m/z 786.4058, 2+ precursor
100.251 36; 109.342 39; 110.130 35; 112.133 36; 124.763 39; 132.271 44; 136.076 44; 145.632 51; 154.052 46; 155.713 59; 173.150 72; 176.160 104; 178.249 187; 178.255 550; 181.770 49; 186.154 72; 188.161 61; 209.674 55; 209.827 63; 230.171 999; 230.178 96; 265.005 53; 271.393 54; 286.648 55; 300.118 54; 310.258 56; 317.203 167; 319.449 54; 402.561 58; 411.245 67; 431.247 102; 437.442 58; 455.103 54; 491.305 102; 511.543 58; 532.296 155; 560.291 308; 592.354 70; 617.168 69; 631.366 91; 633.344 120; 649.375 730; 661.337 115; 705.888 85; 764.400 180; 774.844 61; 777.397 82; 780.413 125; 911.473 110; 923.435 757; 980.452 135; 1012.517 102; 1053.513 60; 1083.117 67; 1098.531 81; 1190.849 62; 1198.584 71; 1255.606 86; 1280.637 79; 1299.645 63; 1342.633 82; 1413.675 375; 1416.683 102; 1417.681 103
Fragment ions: y2 +K(+229.16)D (491.305), y3 +T (592.354), y4 +G (649.375), y5 +D (764.400), y6 +F (911.473), y7 +T (1012.517), y9 +GE (1198.584), y10 +G (1255.606), b1 +(+229.16)-S (317.203), b3 +GG (431.247), b4 +E (560.291), b5 +T (661.337), b7 +FD (923.435), b8 +G (980.452), y4-H2O (631.366), a4 (532.296), a5 (633.344), precursor-H2O++ (777.397), tag ion (230.171)
Ranked matches:
  (+229.16)-SGGETFDGTK(+229.16)D [confident, 99%]
Modifications: a TMT 6/10/11-plex tag on the N-terminus and a TMT 6/10/11-plex tag on K10
Elemental formula: C61[13C]8H108N14[15N]2O25
Share of listed intensity explained: 54%
Taxon: Desulfitobacterium hafniense
Observed mass: 1570.797 Da
Peptide ends: one end was not made by the enzyme
Order taken from the database: K10-D11

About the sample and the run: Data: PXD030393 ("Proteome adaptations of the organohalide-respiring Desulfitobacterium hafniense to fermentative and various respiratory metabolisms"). Taxon: Desulfitobacterium hafniense DCB-2. Recorded for this sample: strain: DCB-2; material: cells; extract: OFF-Gel peptide fraction; fraction: 01. The protease used was trypsin. Fragmentation was carried out by HCD, with Orbitrap Fusion Lumos as the instrument.